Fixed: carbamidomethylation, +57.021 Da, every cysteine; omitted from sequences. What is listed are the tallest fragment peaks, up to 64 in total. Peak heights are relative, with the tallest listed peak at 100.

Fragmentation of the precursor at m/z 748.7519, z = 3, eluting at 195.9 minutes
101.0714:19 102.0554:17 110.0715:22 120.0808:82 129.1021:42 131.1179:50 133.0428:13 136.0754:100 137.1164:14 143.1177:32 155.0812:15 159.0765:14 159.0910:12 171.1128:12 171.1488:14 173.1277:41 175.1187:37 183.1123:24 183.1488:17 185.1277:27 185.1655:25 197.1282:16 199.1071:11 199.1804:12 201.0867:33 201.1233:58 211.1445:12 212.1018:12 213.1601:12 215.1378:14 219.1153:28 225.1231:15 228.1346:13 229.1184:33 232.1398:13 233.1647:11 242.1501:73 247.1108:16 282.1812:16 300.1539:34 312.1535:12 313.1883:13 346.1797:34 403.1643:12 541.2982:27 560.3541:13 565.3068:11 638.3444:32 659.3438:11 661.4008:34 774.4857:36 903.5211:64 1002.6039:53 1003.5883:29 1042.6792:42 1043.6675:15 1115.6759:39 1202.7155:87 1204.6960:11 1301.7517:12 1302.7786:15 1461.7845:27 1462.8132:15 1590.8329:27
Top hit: LQAEVLECVSLVELTSLKGR, confident
Modifications: only the fixed ones
Chemical formula: C97H170N26O32S
Mass error: +6.4 ppm
Bonds covered: 14 of 19
Species: Homo sapiens
Observed mass: 2243.234 Da
Order taken from the database: L1-Q2, E4-V5, C8-V9, S16-K18
Assignments: 101.0714 imm(Q); 102.0554 imm(E); 133.0428 imm(C(cam)); 175.1187 y1; 225.1231 b2-NH3; 232.1398 y2; 242.1501 b2; 300.1539 internal AEV; 313.1883 b3; 403.1643 internal LEC; 541.2982 b5; 560.3541 y5; 661.4008 y6; 774.4857 y7; 903.5211 y8; 1002.6039 y9; 1115.6759 y10; 1202.7155 y11; 1461.7845 y13; 1590.8329 y14

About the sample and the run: Organism of origin: Homo sapiens. Digestion of the proteins employed trypsin. The spectra were recorded with HCD fragmentation.